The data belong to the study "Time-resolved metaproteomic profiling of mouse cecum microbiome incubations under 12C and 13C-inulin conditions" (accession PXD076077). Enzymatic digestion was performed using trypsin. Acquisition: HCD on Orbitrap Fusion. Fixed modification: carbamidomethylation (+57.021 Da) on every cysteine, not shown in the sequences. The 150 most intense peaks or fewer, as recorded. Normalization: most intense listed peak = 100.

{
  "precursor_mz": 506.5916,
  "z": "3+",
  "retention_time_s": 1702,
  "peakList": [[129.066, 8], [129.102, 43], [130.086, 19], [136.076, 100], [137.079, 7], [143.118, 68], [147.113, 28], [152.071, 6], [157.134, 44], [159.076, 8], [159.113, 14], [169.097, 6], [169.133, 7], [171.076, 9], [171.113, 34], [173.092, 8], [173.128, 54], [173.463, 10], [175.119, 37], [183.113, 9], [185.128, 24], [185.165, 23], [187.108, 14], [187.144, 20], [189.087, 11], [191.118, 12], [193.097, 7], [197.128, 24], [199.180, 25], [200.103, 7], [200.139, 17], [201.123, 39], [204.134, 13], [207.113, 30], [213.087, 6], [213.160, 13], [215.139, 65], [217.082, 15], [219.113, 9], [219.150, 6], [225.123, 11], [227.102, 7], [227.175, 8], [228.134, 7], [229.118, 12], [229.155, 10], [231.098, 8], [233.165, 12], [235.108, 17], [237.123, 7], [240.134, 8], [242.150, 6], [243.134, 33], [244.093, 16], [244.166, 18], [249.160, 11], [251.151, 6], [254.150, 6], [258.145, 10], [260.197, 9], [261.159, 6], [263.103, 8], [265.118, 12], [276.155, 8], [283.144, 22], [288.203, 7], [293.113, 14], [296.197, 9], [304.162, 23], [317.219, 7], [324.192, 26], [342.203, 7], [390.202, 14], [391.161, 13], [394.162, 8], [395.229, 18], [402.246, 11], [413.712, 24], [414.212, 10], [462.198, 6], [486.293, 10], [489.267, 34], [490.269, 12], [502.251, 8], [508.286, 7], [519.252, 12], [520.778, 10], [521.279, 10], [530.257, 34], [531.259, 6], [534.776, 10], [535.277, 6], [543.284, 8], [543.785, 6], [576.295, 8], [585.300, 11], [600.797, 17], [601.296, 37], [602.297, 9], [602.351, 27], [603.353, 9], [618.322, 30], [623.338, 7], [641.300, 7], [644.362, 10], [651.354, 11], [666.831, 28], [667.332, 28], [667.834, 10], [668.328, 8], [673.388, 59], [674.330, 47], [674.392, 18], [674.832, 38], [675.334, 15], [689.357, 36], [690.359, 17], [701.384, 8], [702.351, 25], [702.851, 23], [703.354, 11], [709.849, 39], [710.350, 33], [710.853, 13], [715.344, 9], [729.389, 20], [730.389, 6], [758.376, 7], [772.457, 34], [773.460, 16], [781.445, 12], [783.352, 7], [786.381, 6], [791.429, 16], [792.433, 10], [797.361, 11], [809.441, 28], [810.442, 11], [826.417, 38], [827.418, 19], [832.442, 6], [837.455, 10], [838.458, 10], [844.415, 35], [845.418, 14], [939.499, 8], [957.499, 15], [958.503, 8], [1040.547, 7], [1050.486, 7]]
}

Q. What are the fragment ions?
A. 175.119 y1, 304.162 y2, 530.257 y4, 601.296 y5, 729.389 y6, 844.415 y7, 957.499 y8, 600.797 y10++, 674.330 y11++, 709.849 y12++, 171.113 b2, 543.284 b10++, 534.776 b10-NH3++, 143.118 a2, 391.161 int. FEN, 462.198 int. AFEN, 531.259 y4 13C, 535.277 b10-NH3++ 13C, 543.785 b10++ 13C, 602.297 y5 13C, 674.832 y11++ 13C, 675.334 y11++ 13C2, 710.350 y12++ 13C, 710.853 y12++ 13C2, 730.389 y6 13C, 845.418 y7 13C, 958.503 y8 13C

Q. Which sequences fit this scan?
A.
1) VAFENIDKAPEER, 0.99

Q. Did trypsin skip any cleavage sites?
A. It contains 1, located after K8.

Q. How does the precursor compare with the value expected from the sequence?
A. The calculated m/z comes out at 506.5913, for an error of +0.5 ppm.

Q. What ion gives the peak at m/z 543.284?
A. The m/z 543.284 peak is b10++, meaning the first 10 residues (VAFENIDKAP), charge 2+.